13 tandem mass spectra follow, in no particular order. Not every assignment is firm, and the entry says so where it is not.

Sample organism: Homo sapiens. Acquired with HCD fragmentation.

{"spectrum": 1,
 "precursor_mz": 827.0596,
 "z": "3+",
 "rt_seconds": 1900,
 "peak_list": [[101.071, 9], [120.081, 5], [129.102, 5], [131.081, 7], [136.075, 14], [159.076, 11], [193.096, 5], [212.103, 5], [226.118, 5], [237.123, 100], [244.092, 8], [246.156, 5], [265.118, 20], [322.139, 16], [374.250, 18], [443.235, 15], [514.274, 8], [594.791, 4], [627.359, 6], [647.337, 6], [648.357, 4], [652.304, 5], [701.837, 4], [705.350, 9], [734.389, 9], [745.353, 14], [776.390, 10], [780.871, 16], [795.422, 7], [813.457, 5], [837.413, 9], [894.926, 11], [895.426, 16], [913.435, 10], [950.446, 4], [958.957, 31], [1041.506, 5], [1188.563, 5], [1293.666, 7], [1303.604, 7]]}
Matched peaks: {"101.071": "imm(Q)", "120.081": "imm(F)", "129.102": "y1-H2O", "131.081": "AS-CO internal", "136.075": "imm(Y)", "159.076": "AS internal", "237.123": "TY-CO internal", "244.092": "GAD internal", "265.118": "TY internal", "322.139": "TYG internal", "374.250": "y3", "594.791": "y10^2", "652.304": "y11^2", "701.837": "y12^2", "705.350": "y6", "745.353": "y13^2", "776.390": "y7", "780.871": "y14^2", "837.413": "y15^2", "894.926": "y16^2", "895.426": "y8-H2O", "950.446": "y18-NH3^2", "958.957": "y18^2", "1041.506": "y9", "1188.563": "y10", "1303.604": "y11"}
Proposed peptides: {"(ac)-QKTYGADLASVDFQHASEDARK": 0.90}

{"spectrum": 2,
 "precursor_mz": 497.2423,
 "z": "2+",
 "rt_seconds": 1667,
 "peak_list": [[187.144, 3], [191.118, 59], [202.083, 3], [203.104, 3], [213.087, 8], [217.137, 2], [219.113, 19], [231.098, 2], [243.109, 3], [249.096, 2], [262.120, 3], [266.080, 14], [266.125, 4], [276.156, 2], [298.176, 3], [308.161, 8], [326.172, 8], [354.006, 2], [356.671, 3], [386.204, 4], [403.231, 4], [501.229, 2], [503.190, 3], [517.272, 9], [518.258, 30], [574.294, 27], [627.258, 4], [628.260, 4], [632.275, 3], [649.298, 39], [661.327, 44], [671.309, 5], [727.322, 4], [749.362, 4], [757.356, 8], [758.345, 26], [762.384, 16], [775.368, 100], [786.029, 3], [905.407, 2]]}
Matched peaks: {"191.118": "a2", "202.083": "NS internal", "219.113": "b2", "262.120": "FN internal", "386.204": "y3-NH3", "403.231": "y3", "517.272": "y4", "574.294": "y5", "661.327": "y6", "757.356": "y7-H2O", "758.345": "y7-NH3", "775.368": "y7", "905.407": "y8-NH3"}
Proposed peptides: {"AFNSGNVER": 0.99}

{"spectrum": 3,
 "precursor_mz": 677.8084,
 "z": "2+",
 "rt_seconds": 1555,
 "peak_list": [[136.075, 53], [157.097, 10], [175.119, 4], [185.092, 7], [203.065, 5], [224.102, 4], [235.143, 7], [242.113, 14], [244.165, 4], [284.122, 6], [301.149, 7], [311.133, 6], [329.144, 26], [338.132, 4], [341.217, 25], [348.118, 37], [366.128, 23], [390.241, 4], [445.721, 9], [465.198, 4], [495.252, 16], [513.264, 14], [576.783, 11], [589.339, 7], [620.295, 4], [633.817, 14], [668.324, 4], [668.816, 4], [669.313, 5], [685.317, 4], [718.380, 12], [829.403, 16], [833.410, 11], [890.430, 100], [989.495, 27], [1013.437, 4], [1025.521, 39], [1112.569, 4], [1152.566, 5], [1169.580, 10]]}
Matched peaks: none made
Proposed peptides: unknown

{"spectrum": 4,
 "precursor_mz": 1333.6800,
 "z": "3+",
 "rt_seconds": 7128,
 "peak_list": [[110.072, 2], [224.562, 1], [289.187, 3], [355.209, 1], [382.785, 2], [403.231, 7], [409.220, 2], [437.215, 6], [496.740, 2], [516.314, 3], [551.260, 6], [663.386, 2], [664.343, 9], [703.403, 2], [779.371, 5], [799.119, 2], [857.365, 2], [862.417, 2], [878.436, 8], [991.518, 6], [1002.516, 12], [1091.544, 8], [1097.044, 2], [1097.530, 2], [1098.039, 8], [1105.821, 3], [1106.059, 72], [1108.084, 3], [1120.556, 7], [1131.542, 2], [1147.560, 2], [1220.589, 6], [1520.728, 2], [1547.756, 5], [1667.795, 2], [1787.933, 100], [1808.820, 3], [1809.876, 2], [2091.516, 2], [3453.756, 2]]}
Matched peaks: {"110.072": "imm(H)", "289.187": "y3", "403.231": "y4", "437.215": "LGEH internal", "516.314": "y5", "663.386": "y6", "1091.544": "y10", "1097.044": "b19-H2O^2", "1106.059": "b19^2", "1220.589": "y11"}
Proposed peptides: {"(ac)-VVSAGHC(cam)YKPHIQVRLGEHNIEVLEGNEQFINAAK": 0.60}

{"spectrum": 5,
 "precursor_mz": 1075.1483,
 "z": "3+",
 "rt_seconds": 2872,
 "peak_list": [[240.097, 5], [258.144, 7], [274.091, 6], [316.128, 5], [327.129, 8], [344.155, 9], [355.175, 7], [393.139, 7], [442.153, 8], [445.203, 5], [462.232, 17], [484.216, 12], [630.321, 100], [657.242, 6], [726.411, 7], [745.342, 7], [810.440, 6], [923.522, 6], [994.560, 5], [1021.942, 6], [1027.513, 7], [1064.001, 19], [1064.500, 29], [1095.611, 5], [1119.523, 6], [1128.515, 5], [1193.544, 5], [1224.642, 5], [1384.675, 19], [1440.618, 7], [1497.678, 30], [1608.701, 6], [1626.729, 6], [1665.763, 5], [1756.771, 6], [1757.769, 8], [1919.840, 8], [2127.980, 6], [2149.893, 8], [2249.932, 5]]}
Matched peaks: {"258.144": "y2-H2O", "316.128": "WE internal", "327.129": "b3-NH3", "344.155": "b3", "355.175": "PAW internal", "393.139": "NDY internal", "445.203": "b4", "462.232": "y3", "484.216": "PAWE internal", "630.321": "y5", "657.242": "b6-NH3", "745.342": "y6", "1064.001": "y17^2", "1064.500": "y17^2 isotope", "1119.523": "y18-NH3^2", "1193.544": "y19^2"}
Proposed peptides: {"SQQTNDYMQPEEDWDRDLLLDPAWEK with an M+1 precursor": 0.80, "SQQTN(deam)DYMQPEEDWDRDLLLDPAWEK": 0.05}

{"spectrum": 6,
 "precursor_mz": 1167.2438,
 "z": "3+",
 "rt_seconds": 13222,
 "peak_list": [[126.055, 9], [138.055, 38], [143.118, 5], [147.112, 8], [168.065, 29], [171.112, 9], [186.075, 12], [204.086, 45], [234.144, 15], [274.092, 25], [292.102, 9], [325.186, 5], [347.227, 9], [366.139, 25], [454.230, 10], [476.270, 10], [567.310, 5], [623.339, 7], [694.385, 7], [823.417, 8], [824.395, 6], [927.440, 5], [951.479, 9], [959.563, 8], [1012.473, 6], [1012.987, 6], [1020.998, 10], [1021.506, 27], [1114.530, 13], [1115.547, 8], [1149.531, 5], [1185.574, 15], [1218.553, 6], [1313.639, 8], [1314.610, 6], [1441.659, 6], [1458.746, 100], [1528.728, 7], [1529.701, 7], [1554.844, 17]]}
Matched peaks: {"147.112": "y1", "234.144": "y2", "347.227": "y3", "476.270": "y4", "623.339": "y5", "694.385": "y6", "823.417": "y7", "927.440": "y16-NH3^2", "951.479": "y8", "1012.473": "y18-NH3^2", "1020.998": "y18^2", "1021.506": "b19-NH3^2", "1114.530": "y9", "1185.574": "y10", "1313.639": "y11", "1314.610": "b12-NH3", "1528.728": "y13"}
Proposed peptides: {"(ac)-RYLAEVAAGDDKKGIVDQSQQAYQEAFEISK": 0.90}

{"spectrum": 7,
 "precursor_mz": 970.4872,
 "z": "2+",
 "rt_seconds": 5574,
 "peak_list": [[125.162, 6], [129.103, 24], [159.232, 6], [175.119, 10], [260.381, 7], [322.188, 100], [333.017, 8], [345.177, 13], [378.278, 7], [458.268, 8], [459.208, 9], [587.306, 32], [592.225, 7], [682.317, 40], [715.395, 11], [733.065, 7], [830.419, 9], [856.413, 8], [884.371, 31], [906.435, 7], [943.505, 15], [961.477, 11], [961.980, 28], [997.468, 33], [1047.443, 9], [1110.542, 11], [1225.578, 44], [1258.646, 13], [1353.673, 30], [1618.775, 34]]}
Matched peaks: {"175.119": "y1", "322.188": "y2", "345.177": "b3", "458.268": "b4", "459.208": "TDLE internal", "587.306": "b5", "682.317": "y6", "715.395": "b6", "830.419": "b7", "884.371": "y8", "906.435": "y16^2", "943.505": "b8", "961.477": "prec-H2O^2", "961.980": "prec-NH3^2", "997.468": "y9", "1110.542": "y10", "1225.578": "y11", "1258.646": "b11", "1353.673": "y12", "1618.775": "b15"}
Proposed peptides: {"KTDLEKDIISDTSGDFR": 0.99}

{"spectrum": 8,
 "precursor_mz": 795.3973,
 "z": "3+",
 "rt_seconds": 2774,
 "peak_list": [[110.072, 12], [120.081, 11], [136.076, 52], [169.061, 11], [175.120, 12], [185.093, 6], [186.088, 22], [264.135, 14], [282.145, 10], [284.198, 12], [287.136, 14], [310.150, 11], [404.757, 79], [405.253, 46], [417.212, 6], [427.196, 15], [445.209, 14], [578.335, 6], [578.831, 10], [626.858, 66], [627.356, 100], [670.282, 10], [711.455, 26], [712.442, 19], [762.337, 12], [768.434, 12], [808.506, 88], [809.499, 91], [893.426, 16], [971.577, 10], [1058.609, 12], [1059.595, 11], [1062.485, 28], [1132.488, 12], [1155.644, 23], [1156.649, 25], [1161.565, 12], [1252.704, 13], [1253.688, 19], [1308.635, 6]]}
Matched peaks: {"136.076": "imm(Y)", "169.061": "b2-NH3", "175.120": "y1", "185.093": "PS internal", "186.088": "b2", "264.135": "PPS-H2O internal", "282.145": "PPS internal", "287.136": "b3", "404.757": "y7^2", "417.212": "a5", "427.196": "b5-H2O", "445.209": "b5", "578.335": "y10^2", "626.858": "y11^2", "627.356": "y11^2 isotope", "670.282": "b8-H2O", "711.455": "y6", "808.506": "y7", "971.577": "y8", "1058.609": "y9", "1132.488": "b12", "1155.644": "y10", "1156.649": "y10 isotope", "1252.704": "y11"}
Proposed peptides: {"GQTSAGDASLQ(deam)DPPSYPPVQVIR": 0.90}

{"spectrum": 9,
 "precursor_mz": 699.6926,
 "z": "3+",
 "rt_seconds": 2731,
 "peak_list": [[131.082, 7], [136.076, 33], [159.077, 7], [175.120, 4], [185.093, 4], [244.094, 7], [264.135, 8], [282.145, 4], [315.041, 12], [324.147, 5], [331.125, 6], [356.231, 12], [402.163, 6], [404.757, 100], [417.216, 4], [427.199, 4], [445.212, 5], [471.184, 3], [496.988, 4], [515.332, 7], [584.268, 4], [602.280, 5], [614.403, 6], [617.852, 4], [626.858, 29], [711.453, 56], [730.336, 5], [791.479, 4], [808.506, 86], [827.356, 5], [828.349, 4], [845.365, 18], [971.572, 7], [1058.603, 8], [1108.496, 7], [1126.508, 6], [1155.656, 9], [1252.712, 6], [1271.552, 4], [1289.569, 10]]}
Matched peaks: {"131.082": "a2", "136.076": "imm(Y)", "159.077": "b2", "175.120": "y1", "185.093": "PS internal", "244.094": "QD internal", "264.135": "PPS-H2O internal", "282.145": "PPS internal", "331.125": "b4", "356.231": "y6^2", "402.163": "b5", "404.757": "y7^2", "445.212": "PPSY internal", "471.184": "b6-H2O", "515.332": "y4", "584.268": "b7-H2O", "602.280": "b7", "614.403": "y5", "617.852": "y11-H2O^2", "626.858": "y11^2", "711.453": "y6", "730.336": "b8", "791.479": "y7-NH3", "808.506": "y7", "827.356": "b9-H2O", "845.365": "b9", "971.572": "y8", "1058.603": "y9", "1108.496": "b12-H2O", "1126.508": "b12", "1155.656": "y10", "1252.712": "y11", "1271.552": "b13-H2O", "1289.569": "b13"}
Proposed peptides: {"SAGDASLQDPPSYPPVQVIR": 0.99}

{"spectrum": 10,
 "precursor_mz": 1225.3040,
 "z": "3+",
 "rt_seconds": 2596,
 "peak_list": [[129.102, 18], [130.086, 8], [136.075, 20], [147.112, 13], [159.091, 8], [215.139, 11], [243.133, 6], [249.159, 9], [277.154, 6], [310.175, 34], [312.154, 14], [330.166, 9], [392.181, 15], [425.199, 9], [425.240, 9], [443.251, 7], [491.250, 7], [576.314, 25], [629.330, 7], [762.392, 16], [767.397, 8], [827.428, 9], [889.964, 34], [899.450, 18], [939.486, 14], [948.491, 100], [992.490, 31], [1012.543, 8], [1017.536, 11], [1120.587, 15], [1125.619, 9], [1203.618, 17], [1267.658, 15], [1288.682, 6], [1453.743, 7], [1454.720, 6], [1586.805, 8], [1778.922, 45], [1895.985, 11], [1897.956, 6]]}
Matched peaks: {"129.102": "a2", "130.086": "y1-NH3", "136.075": "imm(Y)", "147.112": "y1", "159.091": "imm(W)", "215.139": "EI-CO internal", "243.133": "EI internal", "310.175": "y2", "312.154": "EIS-H2O internal", "330.166": "EIS internal", "425.199": "y3", "443.251": "EISL internal", "491.250": "LVDY internal", "827.428": "y13^2", "889.964": "b17^2", "939.486": "y15-H2O^2", "948.491": "y15^2", "992.490": "y8", "1012.543": "y16^2", "1120.587": "y9", "1267.658": "y10", "1453.743": "y11", "1778.922": "b17", "1895.985": "y15"}
Proposed peptides: {"VGRNIIHGSDSVKSAEKEISLWFKPEELVDYK": 0.90}

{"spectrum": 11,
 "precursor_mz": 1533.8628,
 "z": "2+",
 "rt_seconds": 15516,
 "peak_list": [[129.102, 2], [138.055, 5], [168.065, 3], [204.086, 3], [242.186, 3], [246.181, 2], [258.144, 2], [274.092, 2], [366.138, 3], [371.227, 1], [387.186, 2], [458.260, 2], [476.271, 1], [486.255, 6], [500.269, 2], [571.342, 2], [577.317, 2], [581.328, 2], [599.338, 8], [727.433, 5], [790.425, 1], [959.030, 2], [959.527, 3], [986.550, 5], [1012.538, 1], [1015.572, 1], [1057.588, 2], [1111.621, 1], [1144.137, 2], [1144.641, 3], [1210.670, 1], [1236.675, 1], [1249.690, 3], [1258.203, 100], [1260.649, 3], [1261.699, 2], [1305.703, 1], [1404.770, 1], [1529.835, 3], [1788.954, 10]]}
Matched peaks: {"129.102": "y1-H2O", "242.186": "LK internal", "246.181": "y2", "258.144": "TGV internal", "371.227": "TGVL internal", "387.186": "VETG internal", "458.260": "y4-H2O", "476.271": "y4", "577.317": "y5", "790.425": "y7", "959.030": "y18^2", "959.527": "y18^2 isotope", "986.550": "y9", "1015.572": "y19^2", "1057.588": "y10", "1144.137": "y22^2", "1144.641": "y22^2 isotope", "1249.690": "y24-NH3^2", "1258.203": "y24^2", "1305.703": "y12", "1404.770": "y13", "1788.954": "y17"}
Proposed peptides: {"(carb)-VPVGRVETGVLKPGMVVTFAPVNVTTEVK": 0.90}

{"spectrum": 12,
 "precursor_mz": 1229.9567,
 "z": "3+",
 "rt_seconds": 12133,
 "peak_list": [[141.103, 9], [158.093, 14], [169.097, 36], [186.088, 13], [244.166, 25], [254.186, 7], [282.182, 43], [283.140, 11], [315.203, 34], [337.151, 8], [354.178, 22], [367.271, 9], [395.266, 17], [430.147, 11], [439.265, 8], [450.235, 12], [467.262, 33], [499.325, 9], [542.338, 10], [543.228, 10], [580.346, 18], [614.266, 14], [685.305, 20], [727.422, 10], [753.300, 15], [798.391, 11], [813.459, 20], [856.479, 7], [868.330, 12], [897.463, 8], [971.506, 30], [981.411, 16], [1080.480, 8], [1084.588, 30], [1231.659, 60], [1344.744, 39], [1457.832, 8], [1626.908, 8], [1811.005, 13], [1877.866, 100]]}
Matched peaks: {"141.103": "AP-CO internal", "158.093": "NA-CO internal", "169.097": "AP internal", "186.088": "NA internal", "244.166": "y2", "282.182": "PAI internal", "283.140": "NAP internal", "315.203": "y3", "354.178": "NAPA internal", "395.266": "PAII internal", "499.325": "y5", "542.338": "PAIIF internal", "813.459": "y15^2", "856.479": "y8", "971.506": "y9", "1084.588": "y10", "1231.659": "y11", "1344.744": "y12", "1457.832": "y13", "1811.005": "y17"}
Proposed peptides: {"AGESESN(deam)LRKAFEEAEKNAPAIIFIDELDAIAPK": 0.40, "AGESESNLRKAFEEAEKN(deam)APAIIFIDELDAIAPK": 0.30, "AGESESNLRKAFEEAEKNAPAIIFIDELDAIAPK with an M+1 precursor": 0.20}

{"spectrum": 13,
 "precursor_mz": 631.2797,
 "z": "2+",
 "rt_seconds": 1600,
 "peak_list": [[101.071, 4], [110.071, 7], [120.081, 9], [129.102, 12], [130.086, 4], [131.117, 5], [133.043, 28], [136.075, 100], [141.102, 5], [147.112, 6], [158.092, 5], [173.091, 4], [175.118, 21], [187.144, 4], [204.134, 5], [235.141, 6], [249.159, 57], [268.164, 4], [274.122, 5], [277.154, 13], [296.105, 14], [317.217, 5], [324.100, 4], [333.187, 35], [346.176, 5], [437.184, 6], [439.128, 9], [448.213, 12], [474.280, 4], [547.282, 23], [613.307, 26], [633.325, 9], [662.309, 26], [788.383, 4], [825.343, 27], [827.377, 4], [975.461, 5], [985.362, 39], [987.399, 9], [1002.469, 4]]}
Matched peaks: {"133.043": "imm(C(cam))", "136.075": "imm(Y)", "158.092": "y1-NH3", "175.118": "y1", "249.159": "a2", "274.122": "LC(cam) internal", "277.154": "b2", "296.105": "C(cam)Y-CO internal", "324.100": "C(cam)Y internal", "333.187": "y3", "437.184": "b3", "439.128": "C(cam)YD internal", "448.213": "y4", "547.282": "y5", "662.309": "y6"}
Proposed peptides: {"YLC(cam)YDVDTGR": 0.99}